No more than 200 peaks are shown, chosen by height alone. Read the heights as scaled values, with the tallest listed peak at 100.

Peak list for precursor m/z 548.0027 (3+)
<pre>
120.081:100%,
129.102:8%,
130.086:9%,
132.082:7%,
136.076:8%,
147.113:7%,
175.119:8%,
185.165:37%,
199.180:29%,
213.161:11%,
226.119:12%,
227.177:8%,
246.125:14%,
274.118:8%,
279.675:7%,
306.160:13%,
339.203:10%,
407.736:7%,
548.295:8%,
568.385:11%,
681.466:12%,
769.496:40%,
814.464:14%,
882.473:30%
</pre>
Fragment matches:
y1 +K: 147.113
y7: 814.464
y7²⁺: 407.736
b6: 568.385
b7 +I: 681.466
y1-H2O: 129.102
y1-NH3: 130.086
PQL internal: 339.203
immonium F: 120.081
First choice: KIVVAGIFPQLSLEK - 90%
Mods: none; Calculated monoisotopic mass: 1640.9865 Da; Protein: Thioredoxin domain-containing protein (A0A3Q7GIG7); Protein's organism: Solanum lycopersicum; Order taken from the database: K1-G6, P9-E14

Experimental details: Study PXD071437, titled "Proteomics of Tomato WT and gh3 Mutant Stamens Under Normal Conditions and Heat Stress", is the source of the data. Organism of origin: Solanum lycopersicum. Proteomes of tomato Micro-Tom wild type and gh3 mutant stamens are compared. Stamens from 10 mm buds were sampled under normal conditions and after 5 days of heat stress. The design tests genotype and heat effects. The sample: strain: Micro-Tom; material: stamens from 10 mm floral buds. For digestion, trypsin was used. Tandem mass spectra were obtained on Q Exactive.